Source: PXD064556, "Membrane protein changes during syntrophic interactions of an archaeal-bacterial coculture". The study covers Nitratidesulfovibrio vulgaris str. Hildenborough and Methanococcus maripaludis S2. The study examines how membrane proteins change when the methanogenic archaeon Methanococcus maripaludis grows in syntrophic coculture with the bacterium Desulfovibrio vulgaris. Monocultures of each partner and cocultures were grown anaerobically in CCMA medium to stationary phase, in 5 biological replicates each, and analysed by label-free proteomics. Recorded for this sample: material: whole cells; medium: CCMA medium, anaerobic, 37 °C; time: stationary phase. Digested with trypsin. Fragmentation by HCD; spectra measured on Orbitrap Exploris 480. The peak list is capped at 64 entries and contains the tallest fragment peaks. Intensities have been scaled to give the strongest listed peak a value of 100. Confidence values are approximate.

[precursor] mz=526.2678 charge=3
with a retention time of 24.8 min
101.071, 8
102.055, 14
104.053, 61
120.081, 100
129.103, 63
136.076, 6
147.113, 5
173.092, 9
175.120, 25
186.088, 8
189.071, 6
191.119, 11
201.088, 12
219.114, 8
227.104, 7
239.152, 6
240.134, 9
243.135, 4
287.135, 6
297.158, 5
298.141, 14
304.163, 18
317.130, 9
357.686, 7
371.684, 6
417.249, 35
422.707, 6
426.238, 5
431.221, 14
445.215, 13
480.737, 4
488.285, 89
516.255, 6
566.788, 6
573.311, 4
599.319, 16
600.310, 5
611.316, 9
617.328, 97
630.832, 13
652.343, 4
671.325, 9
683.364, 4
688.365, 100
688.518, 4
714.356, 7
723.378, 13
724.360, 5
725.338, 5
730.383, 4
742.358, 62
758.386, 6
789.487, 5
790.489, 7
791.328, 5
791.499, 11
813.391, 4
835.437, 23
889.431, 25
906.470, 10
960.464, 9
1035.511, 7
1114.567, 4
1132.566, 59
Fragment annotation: 175.12 y1 +R; 304.16 y2 +E; 417.25 y3 +L; 488.29 y4 +A; 617.33 y5 +E; 688.37 y6 +A; 835.44 y7 +F; 906.47 y8 +A; 1035.51 y9 +E; 1132.57 y10 +P; 566.79 y10++; 630.83 y11++ +K; 723.38 y13++ +GQ; 189.07 b2 +MG; 317.13 b3 +Q; 671.33 b6 +KPE; 742.36 b7 +A; 371.68 b7++; 889.43 b8 +F; 445.22 b8++; 960.46 b9 +A; 480.74 b9++; 287.14 y2-NH3; 599.32 y5-H2O; 600.31 y5-NH3; 1114.57 y10-H2O; 725.34 b7-NH3; 173.09 int EA-CO; 186.09 int GQ; 191.12 int AF-CO; 201.09 int EA; 219.11 int AF; 227.10 int PE; 243.14 int LE; 298.14 int PEA; 426.24 int KPEA; 101.07 imm. Q; 102.06 imm. E; 104.05 imm. M; 120.08 imm. F
Peptide matches:
1. MGQKPEAFAEALER (very strong, 99%)
Mods: none
Formula: C68H109N19O22S
Mass error: +6.4 ppm
Matched intensity: 82%
Bond coverage: 13 of 13
Source protein: Chaperone protein ClpB (clpB, Q72AW6)
Observed mass: 1575.782 Da